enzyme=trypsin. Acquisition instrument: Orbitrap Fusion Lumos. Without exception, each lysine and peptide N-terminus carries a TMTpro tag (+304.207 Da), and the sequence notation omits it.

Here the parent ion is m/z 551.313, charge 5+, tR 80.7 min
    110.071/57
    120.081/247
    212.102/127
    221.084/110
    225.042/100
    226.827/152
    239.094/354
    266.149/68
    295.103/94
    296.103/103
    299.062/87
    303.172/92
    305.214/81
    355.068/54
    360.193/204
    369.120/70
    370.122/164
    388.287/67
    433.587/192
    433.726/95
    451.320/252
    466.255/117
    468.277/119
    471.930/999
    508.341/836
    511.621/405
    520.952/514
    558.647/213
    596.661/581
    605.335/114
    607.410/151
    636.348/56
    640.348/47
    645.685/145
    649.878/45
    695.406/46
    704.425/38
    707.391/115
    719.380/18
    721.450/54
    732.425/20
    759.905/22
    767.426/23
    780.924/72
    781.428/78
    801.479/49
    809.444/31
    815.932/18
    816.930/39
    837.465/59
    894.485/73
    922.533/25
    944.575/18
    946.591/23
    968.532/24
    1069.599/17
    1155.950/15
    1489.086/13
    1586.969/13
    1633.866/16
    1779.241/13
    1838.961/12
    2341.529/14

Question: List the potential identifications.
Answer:
1. YHNFKDFINFPNVGK: 99%

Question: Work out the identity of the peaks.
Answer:
* 110.071 = immonium H
* 120.081 = immonium F
* 212.102 = int. PN
* 303.172 = b2²⁺
* 305.214 = tag ion
* 360.193 = b3²⁺
* 433.587 = b5³⁺
* 433.726 = b4²⁺
* 451.320 = y1
* 468.277 = b1
* 471.930 = b6³⁺
* 508.341 = y2
* 520.952 = b7³⁺
* 558.647 = b8³⁺
* 596.661 = b9³⁺
* 605.335 = b2
* 607.410 = y3
* 645.685 = b10³⁺
* 649.878 = b5²⁺
* 695.406 = int. FKD
* 704.425 = y4-NH3
* 707.391 = b6²⁺
* 719.380 = b3
* 721.450 = y4
* 780.924 = b7²⁺
* 781.428 = b7²⁺ isotope
* 801.479 = y5-NH3
* 809.444 = int. NFKD
* 837.465 = b8²⁺
* 894.485 = b9²⁺